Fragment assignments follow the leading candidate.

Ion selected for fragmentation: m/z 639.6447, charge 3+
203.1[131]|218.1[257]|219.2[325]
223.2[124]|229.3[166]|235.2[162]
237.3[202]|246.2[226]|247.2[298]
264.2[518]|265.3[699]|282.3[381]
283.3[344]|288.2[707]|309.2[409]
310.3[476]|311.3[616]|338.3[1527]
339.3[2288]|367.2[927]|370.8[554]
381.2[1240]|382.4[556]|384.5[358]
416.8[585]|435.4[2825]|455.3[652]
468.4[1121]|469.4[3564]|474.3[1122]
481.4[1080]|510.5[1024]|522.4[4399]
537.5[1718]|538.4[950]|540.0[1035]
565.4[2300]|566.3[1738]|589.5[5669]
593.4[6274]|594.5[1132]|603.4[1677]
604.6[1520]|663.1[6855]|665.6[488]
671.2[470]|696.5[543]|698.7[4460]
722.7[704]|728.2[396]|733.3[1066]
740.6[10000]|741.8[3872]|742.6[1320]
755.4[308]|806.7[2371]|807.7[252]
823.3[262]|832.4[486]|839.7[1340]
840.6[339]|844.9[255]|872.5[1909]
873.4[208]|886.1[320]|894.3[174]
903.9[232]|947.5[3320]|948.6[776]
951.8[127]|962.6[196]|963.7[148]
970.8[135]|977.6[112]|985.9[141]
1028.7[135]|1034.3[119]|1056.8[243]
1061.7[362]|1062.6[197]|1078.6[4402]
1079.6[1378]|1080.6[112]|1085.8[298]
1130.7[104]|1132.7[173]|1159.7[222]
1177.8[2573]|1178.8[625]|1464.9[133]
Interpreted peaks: y2 at 288.2; y3 at 435.4; y4 at 522.4; y5 at 593.4; y6 at 740.6; y6(2+) at 370.8; y7 at 839.7; y9 at 1085.8; b7 at 832.4; b8 at 947.5; b8(2+) at 474.3; b9 at 1078.6; b9(2+) at 540.0; b10 at 1177.8; b10(2+) at 589.5; b11(2+) at 663.1; b12(2+) at 698.7; b10-H2O at 1159.7; b14-H2O(2+) at 806.7; y5 M+1 at 594.5; y6 M+1 at 741.8; y7 M+1 at 840.6; b8 M+1 at 948.6; b9 M+1 at 1079.6; b10 M+1 at 1178.8
Suggested sequence: FGVEQD[Carbamidomethyl]VDMVFASFIR
How sure: weak
Other possibilities: FGVE[Carbamidomethyl]QDVDMVFASFIR (very weak); [Carbamidomethyl]-FGVEQDVDMVFASFIR (very weak)
Precursor neutral mass: 1915.912 Da

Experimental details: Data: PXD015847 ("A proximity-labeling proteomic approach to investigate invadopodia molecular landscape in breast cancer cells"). The biological source of the sample is Homo sapiens. BioID proximity biotinylation was used to map the in-cell neighbours of the invadopodia protein Tks5 in MDA-MB-231 breast cancer cells seeded on gelatin. Biotinylated proteins captured from cells expressing full-length Tks5-BirA*, PX-domain-deleted Tks5-BirA* (short form, not localized to invadopodia) or BirA* alone were compared by label-free quantification, with biological duplicates each injected three times. Experimental condition: strain: MDA-MB-231; material: cells; extract: avidin pulldown of biotinylated proteins. Peptides were produced with trypsin as the protease. Instrument | LTQ Orbitrap Velos. The fragment scans are low resolution (about ±0.5 m/z).